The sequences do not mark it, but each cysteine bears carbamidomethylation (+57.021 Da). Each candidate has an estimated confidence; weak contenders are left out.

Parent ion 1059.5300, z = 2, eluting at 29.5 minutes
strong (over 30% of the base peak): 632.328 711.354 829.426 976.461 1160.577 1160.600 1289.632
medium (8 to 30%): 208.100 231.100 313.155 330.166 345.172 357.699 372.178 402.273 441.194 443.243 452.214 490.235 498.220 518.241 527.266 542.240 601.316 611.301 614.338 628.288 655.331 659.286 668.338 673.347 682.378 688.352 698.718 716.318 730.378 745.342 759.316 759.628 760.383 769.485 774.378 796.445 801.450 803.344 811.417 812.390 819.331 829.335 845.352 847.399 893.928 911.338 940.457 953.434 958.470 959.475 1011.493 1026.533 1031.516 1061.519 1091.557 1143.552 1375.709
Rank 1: SIIEETGVEAIDTQDDGVVK (prob. 90%)
Theoretical neutral mass: 2117.0376 Da
Share of listed intensity explained: 42%
Source protein: Polyribonucleotide nucleotidyltransferase 1, chloroplastic isoform X1 (LOC107782252, A0AC58TF95)
Location: 718-737
Observed mass: 2117.045 Da
Stretches of unproven order: S1-I2, I3-E4, E5-T6, G7-V8, A10-I11, D12-T13, G17-K20
Peak assignments: y4 = 402.273, y6 = 632.328, y7 = 760.383, y9 = 976.461, y11 = 1160.577, y12 = 1289.632, y18++ = 959.475, b4 = 443.243, b6 = 673.347, b8 = 829.426, b9 = 958.470, y11-NH3 = 1143.552, y17-H2O++ = 893.928, b6-H2O = 655.331, b8-H2O = 811.417, b9-H2O = 940.457, b10-H2O = 1011.493, IDT internal = 330.166, IEE internal = 372.178

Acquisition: The material is from Nicotiana benthamiana. Recorded for this sample: material: leaf; treatment: TurboID-EYFP-p14 (bait); extract: streptavidin enrichment of biotinylated proteins; dose: 200 µM biotin; time: 40 h post-infiltration plus 6 h biotin; method: timsTOF Pro 2, DDA. The proteins were cleaved with trypsin.